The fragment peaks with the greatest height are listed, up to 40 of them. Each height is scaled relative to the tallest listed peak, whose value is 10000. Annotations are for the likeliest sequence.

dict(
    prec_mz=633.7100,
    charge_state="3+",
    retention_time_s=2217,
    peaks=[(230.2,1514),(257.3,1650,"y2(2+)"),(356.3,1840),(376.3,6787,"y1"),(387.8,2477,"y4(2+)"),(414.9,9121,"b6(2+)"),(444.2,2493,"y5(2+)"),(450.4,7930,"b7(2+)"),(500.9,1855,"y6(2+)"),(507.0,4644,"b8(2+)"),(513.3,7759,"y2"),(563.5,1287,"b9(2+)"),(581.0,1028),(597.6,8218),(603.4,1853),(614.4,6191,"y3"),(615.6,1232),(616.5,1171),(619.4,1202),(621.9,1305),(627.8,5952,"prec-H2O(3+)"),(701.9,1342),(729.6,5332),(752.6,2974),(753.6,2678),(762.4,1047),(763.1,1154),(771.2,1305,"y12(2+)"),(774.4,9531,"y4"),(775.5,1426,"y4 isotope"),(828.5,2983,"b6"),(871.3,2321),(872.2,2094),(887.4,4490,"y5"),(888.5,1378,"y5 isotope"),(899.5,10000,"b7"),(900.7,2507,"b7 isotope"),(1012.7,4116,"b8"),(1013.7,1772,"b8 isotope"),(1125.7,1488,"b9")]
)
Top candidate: [TMT6plex]-EGVTLVAILC[Carbamidomethyl]THK[TMT6plex]
Match probability: 0.99
PTMs: a TMT 6/10/11-plex tag on the N-terminus, carbamidomethylation on C10 and a TMT 6/10/11-plex tag on K13
Chemical formula: C79[13C]8H149N19[15N]2O23S
Precursor error: +0.9 ppm
Explained intensity: 72%
Bonds covered: 8 of 12
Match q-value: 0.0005
From protein: Probable thioesterase PNKD (PNKD, Q8N490)
Observed mass: 1898.108 Da
Order not shown by the fragments: G2-V6

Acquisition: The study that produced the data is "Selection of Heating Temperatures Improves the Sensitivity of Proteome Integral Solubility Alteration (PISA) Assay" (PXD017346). Species of origin: Homo sapiens. Sample details: material: cell line lysate. Digestion was done with trypsin. MS/MS on Orbitrap Fusion, fragmentation by CID. The fragment scans are low resolution (about ±0.5 m/z).